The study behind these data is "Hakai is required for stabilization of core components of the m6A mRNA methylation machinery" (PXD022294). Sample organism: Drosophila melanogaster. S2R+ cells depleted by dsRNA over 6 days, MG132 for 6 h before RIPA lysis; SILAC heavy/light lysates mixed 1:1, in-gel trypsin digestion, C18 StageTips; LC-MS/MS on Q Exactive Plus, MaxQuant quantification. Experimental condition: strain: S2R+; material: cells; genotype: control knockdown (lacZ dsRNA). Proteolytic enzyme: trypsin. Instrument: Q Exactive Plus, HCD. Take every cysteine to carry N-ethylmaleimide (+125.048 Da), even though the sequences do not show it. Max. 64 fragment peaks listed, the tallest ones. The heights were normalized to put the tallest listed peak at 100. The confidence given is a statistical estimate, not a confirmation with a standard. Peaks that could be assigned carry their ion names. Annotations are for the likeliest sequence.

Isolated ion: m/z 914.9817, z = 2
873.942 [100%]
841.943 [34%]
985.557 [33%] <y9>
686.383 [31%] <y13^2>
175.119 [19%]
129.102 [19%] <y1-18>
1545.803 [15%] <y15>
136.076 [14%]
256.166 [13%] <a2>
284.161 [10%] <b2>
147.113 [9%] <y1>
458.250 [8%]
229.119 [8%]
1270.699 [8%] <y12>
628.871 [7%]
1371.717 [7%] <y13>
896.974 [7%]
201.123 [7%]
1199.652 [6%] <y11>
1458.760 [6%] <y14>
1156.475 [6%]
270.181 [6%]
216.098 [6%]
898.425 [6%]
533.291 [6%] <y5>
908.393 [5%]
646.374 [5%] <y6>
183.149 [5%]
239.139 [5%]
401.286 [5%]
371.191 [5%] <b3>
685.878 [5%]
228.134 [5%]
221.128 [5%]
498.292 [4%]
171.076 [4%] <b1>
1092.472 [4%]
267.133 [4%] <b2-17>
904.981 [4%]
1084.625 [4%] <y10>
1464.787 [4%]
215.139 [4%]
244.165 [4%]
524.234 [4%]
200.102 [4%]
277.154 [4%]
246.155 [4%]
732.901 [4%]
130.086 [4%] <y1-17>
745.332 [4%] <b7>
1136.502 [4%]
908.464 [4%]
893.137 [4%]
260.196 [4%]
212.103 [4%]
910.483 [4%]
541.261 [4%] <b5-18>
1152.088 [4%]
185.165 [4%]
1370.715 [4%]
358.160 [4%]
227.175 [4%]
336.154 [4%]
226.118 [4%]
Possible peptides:
#1 [+42.0106]-QISSTADVPELLGTVEK (confidence 90%)
Modifications: acetylation on the N-terminus; Chemical formula: C79H133N19O30; Theoretical neutral mass: 1827.9466 Da; Precursor mass error: +1.2 ppm; Explained intensity: 36%; Bonds covered: 11 of 16; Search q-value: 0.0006; Protein match: ABC-type glutathione-S-conjugate transporter (MRP, Q7KTC0)